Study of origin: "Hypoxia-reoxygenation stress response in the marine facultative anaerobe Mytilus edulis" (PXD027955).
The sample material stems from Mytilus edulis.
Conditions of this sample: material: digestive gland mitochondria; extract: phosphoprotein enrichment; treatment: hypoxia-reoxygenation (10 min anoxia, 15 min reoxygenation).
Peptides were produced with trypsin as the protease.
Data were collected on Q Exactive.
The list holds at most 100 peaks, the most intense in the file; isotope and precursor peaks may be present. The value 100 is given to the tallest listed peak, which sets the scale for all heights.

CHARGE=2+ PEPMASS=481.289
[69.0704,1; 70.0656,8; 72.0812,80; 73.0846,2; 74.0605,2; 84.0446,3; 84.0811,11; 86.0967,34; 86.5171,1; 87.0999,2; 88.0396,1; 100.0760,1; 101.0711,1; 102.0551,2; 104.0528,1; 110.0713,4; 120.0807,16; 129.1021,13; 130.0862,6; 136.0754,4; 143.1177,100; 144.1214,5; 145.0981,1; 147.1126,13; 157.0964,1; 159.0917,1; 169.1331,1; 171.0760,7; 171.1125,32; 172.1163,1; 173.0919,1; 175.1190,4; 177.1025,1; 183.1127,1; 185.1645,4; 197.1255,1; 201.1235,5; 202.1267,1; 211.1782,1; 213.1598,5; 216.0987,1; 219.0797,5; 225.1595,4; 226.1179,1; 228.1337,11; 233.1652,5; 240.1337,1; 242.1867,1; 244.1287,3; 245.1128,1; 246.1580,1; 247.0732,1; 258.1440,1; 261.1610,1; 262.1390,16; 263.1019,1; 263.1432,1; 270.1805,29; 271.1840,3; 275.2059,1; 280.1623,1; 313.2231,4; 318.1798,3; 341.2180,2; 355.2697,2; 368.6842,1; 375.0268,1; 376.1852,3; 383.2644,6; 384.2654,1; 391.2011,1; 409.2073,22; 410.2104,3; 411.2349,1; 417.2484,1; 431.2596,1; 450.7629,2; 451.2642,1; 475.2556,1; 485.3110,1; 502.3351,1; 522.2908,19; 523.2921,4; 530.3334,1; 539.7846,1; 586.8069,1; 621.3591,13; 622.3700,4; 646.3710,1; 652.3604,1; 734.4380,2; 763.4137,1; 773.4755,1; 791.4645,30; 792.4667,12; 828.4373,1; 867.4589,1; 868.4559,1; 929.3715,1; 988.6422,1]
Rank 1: AVGLVLFDK, 99%
PTMs: none | Elemental formula: C46H76N10O12 | Share of listed intensity explained: 84% | Bonds covered: 7 of 8 | Source protein: FERM domain-containing protein (MEDL_69105, A0A8S3VJT5) | Protein positions: 120-128 | Protein's organism: Mytilus edulis | Precursor neutral mass: 960.563 Da | Order not shown by the fragments: A1-V2
Labelled peaks:
* 147.1126 = y1
* 262.1390 = y2
* 409.2073 = y3
* 522.2908 = y4
* 621.3591 = y5
* 734.4380 = y6
* 791.4645 = y7
* 171.1125 = b2
* 228.1337 = b3
* 341.2180 = b4
* 129.1021 = y1-H2O
* 130.0862 = y1-NH3
* 244.1287 = y2-H2O
* 245.1128 = y2-NH3
* 391.2011 = y3-H2O
* 143.1177 = a2
* 313.2231 = a4
* 157.0964 = internal VG
* 185.1645 = internal LV-CO
* 213.1598 = internal LV
* 233.1652 = internal LF-CO
* 261.1610 = internal LF
* 263.1019 = internal FD
* 270.1805 = internal VGL
* 376.1852 = internal LFD
* 383.2644 = internal GLVL
* 475.2556 = internal VLFD
* 72.0812 = imm. V
* 84.0811 = imm. K-NH3
* 86.0967 = imm. L/I
* 88.0396 = imm. D
* 120.0807 = imm. F
* 73.0846 = imm. V M+1
* 87.0999 = imm. L/I M+1
* 144.1214 = a2 M+1
* 172.1163 = b2 M+1
* 263.1432 = y2 M+1
* 271.1840 = internal VGL M+1
* 384.2654 = internal GLVL M+1
* 410.2104 = y3 M+1
* 523.2921 = y4 M+1
* 792.4667 = y7 M+1